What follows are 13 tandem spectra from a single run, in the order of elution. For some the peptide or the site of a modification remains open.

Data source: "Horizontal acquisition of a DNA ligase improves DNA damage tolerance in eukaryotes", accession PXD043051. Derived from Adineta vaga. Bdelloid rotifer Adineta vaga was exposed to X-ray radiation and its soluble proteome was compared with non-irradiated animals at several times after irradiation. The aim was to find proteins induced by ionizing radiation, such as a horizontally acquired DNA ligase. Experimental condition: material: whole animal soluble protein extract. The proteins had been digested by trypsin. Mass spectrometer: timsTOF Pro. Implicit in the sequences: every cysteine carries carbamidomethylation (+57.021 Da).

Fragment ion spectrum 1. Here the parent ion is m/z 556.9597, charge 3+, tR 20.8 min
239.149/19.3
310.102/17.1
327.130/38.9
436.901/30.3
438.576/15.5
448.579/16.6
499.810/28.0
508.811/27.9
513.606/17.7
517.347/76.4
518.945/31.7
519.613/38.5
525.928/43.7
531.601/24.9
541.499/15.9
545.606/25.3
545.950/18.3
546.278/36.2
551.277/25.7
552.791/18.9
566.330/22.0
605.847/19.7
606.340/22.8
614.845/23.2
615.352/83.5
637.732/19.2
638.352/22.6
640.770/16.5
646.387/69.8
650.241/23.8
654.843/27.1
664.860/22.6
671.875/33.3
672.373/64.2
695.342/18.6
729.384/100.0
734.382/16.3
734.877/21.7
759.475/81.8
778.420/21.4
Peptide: not identified
Precursor neutral mass: 1667.857 Da

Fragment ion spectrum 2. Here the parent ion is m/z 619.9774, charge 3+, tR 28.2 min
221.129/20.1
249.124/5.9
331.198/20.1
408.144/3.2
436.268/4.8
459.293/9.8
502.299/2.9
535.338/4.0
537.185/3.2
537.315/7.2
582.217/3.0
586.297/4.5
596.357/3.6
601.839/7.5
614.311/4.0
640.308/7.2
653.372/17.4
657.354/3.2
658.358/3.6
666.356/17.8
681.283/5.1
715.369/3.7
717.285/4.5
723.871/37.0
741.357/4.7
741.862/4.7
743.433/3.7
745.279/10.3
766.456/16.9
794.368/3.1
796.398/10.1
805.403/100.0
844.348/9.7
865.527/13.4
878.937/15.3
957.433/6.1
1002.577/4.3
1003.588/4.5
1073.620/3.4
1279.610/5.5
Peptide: no reliable match
Precursor neutral mass: 1856.910 Da

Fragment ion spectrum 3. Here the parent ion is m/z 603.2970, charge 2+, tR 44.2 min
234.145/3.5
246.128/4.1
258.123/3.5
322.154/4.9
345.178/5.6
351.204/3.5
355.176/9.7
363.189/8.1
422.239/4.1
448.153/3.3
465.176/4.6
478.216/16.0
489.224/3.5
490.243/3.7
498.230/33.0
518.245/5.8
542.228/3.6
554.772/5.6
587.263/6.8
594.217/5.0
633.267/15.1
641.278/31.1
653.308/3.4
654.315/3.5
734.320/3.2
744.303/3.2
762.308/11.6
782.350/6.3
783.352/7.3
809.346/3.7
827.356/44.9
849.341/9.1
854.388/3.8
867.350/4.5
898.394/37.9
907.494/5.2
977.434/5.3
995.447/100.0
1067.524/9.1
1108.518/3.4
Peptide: PLPAWYDESK (prob. 0.99)
Chemical formula: C57H80N12O17
Intensity explained: 79%
Precursor neutral mass: 1204.579 Da
Peak labels:
ion	m/z
y8+	995.447
y6+	827.356
y7+	898.394
y8++	498.230
y5+	641.278
y4+	478.216
int(PAWYD)	633.267
int(PAWYDE)	762.308
int(PAW)	355.176
y3+	363.189
int(PAWY)	518.245
y9++	554.772
y3-H2O+	345.178
y8-H2O+	977.434
int(WYDE)	594.217
int(WYD)	465.176
y6-H2O+	809.346
y2+	234.145
y8-H2O++	489.224
int(AW)	258.123
y9+	1108.518

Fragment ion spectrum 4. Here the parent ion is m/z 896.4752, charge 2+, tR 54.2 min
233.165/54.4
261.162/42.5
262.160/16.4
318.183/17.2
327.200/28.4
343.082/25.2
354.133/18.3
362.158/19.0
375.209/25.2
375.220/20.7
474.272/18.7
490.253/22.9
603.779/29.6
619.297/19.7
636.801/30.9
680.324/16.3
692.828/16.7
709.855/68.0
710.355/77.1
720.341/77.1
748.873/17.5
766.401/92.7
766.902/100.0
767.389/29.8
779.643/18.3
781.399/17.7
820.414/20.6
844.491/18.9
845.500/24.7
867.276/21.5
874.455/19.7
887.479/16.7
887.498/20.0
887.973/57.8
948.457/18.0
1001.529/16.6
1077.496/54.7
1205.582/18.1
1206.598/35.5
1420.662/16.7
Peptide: LFIGGVKEEVSE[+14.0157]DDLK (prob. 0.70); LFIGGVKEEVSED[+14.0157]DLK (prob. 0.10)
Precursor neutral mass: 1790.936 Da
Peak labels, taking the likeliest candidate:
ion	m/z
y14++ M+1	766.902
y14++	766.401
y13++ M+1	710.355
y6+	720.341
y13++	709.855
p-NH3++	887.973
y9+	1077.496
a2+	233.165
b2+	261.162
y4+	490.253
y3+	375.220
b8+	844.491
y10+	1205.582
y8+	948.457
int(FIG)	318.183
p-H2O++	887.479

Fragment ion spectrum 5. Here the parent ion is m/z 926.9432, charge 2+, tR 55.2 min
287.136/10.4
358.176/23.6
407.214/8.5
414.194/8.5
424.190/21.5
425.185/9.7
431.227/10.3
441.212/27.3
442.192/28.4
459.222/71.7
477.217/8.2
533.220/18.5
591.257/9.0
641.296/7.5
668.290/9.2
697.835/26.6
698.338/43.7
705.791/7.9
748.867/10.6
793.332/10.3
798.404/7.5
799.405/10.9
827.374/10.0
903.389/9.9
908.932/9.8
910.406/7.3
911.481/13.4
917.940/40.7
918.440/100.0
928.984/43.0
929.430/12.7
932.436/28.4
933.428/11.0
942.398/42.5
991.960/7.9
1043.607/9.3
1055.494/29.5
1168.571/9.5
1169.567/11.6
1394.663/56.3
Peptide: QASATPEIIDEYQSMR[+14.0157] (prob. 0.65); QASATPEIIDE[+14.0157]YQSMR (prob. 0.20)
Precursor neutral mass: 1851.872 Da
Peak labels, taking the likeliest candidate:
ion	m/z
p-NH3++	918.440
b5+	459.222
y11+	1394.663
y5+	698.338
y7+	942.398
p-H2O++	917.940
y8+	1055.494
b5-NH3+	442.192
b5-H2O+	441.212
y11++	697.835
b4+	358.176
b9+	911.481
y9+ M+1	1169.567
b3+	287.136
a5+	431.227
y6+	827.374
y9+	1168.571
b7-NH3+	668.290
y3+	407.214
b8+	798.404

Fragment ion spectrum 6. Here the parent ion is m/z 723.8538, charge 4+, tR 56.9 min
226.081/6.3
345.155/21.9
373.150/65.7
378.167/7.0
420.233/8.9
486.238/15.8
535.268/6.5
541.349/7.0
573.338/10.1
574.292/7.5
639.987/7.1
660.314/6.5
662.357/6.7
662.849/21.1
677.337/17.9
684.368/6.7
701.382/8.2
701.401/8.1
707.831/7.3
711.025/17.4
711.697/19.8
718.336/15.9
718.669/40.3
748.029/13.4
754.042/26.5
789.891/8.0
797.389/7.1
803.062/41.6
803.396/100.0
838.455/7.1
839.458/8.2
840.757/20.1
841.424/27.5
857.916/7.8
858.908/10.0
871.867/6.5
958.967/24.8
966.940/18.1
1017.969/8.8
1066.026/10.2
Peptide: AN[-17.0265]GFLFETITTHTEKDEHHQTSPIR (prob. 0.40)
Precursor neutral mass: 2891.386 Da
Peak labels:
ion	m/z
y20+++ M+1	803.396
b4+	373.150
y20+++	803.062
y19+++	754.042
y16++	958.967
a4+	345.155
y21+++	840.757
y17+++	677.337
y18+++	711.025
b5+	486.238
y18++	1066.026
y5+	573.338
y6+	701.401
y14++	857.916
y7+	838.455
int(FET)	378.167
y6-NH3+	684.368
b3+	226.081

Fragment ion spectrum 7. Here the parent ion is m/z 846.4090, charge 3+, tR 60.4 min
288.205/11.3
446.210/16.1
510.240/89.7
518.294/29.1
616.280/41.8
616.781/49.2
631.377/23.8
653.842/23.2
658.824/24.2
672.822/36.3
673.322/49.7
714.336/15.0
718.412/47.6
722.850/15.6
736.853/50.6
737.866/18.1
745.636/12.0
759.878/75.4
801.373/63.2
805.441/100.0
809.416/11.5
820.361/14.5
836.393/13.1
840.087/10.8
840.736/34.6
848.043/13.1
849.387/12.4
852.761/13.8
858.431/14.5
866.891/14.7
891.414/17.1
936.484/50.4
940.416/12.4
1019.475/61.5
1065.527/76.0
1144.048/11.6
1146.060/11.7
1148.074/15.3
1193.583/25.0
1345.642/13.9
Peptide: HLPLENYQPDIQEMSSLTEIR and an aluminium ion in place of three protons (+23.958 Da), position not fixed by the fragments (prob. 0.90)
Precursor neutral mass: 2536.205 Da
Peak labels:
ion	m/z
y7+	805.441
b8++	510.240
y9+	1065.527
y13++	759.878
b13++	801.373
b8+	1019.475
b12++	736.853
y8+	936.484
b11++ M+1	673.322
b10++ M+1	616.781
y6+	718.412
b10++	616.280
b11++	672.822
p-NH3+++	840.736
y4+	518.294
y10+	1193.583
y5+	631.377
y11++	653.842
b7+	891.414
b7++	446.210
b14++	866.891
y19++	1144.048
y2+	288.205

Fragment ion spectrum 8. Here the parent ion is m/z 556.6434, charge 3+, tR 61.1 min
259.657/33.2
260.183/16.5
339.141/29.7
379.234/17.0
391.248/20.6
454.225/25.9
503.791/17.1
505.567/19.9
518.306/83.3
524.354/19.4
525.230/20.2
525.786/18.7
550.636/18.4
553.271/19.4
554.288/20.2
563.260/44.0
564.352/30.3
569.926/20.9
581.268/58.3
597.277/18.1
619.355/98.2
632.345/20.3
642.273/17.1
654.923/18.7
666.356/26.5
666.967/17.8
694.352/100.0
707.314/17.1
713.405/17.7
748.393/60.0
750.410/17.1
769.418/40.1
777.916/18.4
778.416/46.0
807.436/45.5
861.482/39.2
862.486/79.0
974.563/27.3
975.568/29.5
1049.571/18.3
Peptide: not identified
Precursor neutral mass: 1666.908 Da

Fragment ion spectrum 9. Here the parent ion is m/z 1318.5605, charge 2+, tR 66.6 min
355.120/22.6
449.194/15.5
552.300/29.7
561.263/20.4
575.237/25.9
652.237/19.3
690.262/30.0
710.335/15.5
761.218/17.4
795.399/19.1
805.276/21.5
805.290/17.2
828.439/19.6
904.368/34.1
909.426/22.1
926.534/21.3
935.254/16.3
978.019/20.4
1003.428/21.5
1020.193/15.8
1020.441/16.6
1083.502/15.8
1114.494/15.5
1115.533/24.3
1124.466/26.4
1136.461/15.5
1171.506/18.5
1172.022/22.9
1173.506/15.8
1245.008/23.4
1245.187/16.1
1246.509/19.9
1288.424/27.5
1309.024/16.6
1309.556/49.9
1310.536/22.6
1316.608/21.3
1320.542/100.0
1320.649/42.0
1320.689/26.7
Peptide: YMNGHSDVVMGCLMMNNEELYK isolated at M+1 (prob. 0.90)
Chemical formula: C110H171N29O36S5
Intensity explained: 26%
Precursor neutral mass: 2635.106 Da (M+1 peak)
Peak labels:
ion	m/z
p-NH3++	1309.556
b8+	904.368
b6+	690.262
y4+	552.300
b21++	1245.008
y7+	909.426
b9+	1003.428
y9+	1171.506
b7+	805.290

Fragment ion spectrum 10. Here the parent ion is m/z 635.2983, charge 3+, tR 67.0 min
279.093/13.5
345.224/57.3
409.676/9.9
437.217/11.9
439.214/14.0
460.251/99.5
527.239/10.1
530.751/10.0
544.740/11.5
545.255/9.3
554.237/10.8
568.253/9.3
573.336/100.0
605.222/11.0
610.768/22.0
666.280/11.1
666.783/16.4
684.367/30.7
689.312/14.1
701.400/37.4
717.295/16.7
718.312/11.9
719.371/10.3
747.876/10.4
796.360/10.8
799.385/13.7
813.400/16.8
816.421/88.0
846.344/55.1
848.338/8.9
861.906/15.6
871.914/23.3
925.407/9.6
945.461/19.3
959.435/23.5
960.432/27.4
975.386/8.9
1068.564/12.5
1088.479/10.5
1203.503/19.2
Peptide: YDMGHLELEDQIDGVR[+14.0157] (prob. 0.60); YDMGHLELEDQID[+14.0157]GVR (prob. 0.25)
Precursor neutral mass: 1902.873 Da
Peak labels, taking the likeliest candidate:
ion	m/z
y5+	573.336
y4+	460.251
y7+	816.421
y3+	345.224
b7+	846.344
y6+	701.400
y6-NH3+	684.367
b8+ M+1	960.432
b8+	959.435
y8+	945.461
b10+	1203.503
y14++	813.400
b6+	717.295
b11++ M+1	666.783
y15-H2O++	861.906
a6+	689.312
int(MGHL)	439.214
y7-NH3+	799.385
int(GHLE)	437.217
b9++	544.740
b11++	666.280
b9+	1088.479
y13++	747.876
y12++	719.371

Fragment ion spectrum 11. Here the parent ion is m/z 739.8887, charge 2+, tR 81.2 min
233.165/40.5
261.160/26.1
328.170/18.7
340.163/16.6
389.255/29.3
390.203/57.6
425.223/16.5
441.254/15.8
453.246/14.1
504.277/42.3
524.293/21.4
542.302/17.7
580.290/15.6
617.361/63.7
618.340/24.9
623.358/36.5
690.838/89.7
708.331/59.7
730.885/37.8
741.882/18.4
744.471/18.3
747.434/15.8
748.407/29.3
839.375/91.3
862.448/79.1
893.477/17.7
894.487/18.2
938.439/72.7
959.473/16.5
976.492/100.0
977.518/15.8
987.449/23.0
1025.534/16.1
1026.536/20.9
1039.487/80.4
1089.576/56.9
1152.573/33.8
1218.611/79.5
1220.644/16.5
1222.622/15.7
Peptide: IFELNNMLDTIR (prob. 0.99)
Chemical formula: C65H107N17O20S
Intensity explained: 44%
Precursor neutral mass: 1477.763 Da
Peak labels:
ion	m/z
y8+	976.492
y10+	1218.611
y7+	862.448
y5+	617.361
b3+	390.203
y9+	1089.576
y4+	504.277
a2+	233.165
p-H2O++	730.885
y3+	389.255
y6+	748.407
b2+	261.160
y8-NH3+	959.473

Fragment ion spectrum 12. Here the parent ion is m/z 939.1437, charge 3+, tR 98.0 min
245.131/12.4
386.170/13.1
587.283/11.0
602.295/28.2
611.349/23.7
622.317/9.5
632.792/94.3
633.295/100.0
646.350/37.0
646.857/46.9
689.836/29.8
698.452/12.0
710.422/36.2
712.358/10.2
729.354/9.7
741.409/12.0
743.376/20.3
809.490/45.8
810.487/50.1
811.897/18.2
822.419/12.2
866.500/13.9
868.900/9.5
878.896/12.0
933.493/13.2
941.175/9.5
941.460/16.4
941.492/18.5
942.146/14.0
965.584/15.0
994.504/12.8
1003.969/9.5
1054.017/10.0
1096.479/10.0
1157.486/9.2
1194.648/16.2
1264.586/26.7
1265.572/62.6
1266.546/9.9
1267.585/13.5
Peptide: LAQGVQIVGVNDPFIPADYMVYMFK (prob. 0.85)
Chemical formula: C132H199N29O35S2
Intensity explained: 42%
From protein: Glyceraldehyde-3-phosphate dehydrogenase (EDS130_LOCUS20354, A0A814G483)
Precursor neutral mass: 2814.409 Da
Peptide ends: one end was not made by the enzyme
Peak labels:
ion	m/z
y10++ M+1	633.295
y10++	632.792
b8+	809.490
b7+	710.422
y10+	1264.586
b12+	1194.648
b10+	965.584
b9+	866.500
int(GVND)	386.170
y8+	1096.479
y17++	1003.969
y14++	868.900

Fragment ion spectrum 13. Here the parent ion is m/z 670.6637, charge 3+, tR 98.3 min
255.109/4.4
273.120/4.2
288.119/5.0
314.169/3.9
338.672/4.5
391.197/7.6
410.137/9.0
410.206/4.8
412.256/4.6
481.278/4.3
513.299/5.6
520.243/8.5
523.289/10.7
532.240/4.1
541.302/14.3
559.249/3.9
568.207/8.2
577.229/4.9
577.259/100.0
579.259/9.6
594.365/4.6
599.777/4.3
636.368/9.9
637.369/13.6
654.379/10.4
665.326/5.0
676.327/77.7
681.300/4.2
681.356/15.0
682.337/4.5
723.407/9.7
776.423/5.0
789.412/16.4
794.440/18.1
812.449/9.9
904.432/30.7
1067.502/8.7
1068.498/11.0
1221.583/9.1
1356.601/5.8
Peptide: no peptide assigned
Precursor neutral mass: 2008.969 Da